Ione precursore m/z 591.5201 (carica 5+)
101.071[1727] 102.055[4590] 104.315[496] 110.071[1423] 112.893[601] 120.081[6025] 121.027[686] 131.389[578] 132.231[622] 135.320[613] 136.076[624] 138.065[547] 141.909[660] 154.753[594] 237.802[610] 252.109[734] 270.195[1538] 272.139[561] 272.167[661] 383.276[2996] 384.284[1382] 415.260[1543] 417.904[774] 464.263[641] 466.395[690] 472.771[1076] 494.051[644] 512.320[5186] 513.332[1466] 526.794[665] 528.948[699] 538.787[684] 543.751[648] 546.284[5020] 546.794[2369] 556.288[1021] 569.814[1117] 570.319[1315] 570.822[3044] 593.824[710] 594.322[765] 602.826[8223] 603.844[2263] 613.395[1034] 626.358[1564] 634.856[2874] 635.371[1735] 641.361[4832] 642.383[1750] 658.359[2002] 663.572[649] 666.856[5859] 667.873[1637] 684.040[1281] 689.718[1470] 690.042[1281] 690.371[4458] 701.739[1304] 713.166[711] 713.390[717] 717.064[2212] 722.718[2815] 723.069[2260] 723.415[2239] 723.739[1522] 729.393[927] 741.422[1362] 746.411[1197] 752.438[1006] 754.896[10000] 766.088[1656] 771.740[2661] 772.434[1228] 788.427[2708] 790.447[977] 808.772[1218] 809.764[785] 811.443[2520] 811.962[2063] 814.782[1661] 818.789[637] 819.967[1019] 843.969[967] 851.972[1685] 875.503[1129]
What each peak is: y6^2 = 415.260; y7^2 +D = 472.771; y8^2 +M(+15.99) = 546.284; y9^2 +I = 602.826; y10^2 +Q = 666.856; y17^3 = 722.718; y18^3 +F = 771.740; b2 +RL = 270.195; b3 +L = 383.276; b4 +E = 512.320; b5 +E = 641.361; b6 +F = 788.427; b9^2 +VNH = 569.814; b10^2 +I = 626.358; b10^3 = 417.904; b11^2 +Q = 690.371; b12^2 +E = 754.896; b13^2 +L = 811.443; y7-NH3^2 = 464.263; y9-H2O^2 = 593.824; y9-NH3^2 = 594.322; y10-CH4SO^2 = 634.856; int. NH = 252.109; imm Q = 101.071; imm E = 102.055; imm H = 110.071; imm F = 120.081; b9^2+i = 570.319
Top hit: RLLEEFVNHIQELQIM(+15.99)DERIQRK [high, 99%]
Theoretical neutral mass: 2952.5604 Da
Precursor mass error: +1.3 ppm
Matched intensity: 56%
Protein match: Exocyst complex component 5 (EXOC5, O00471)

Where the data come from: The sample derives from Homo sapiens. Digestion protease: trypsin. MS2 fragmentation method: HCD.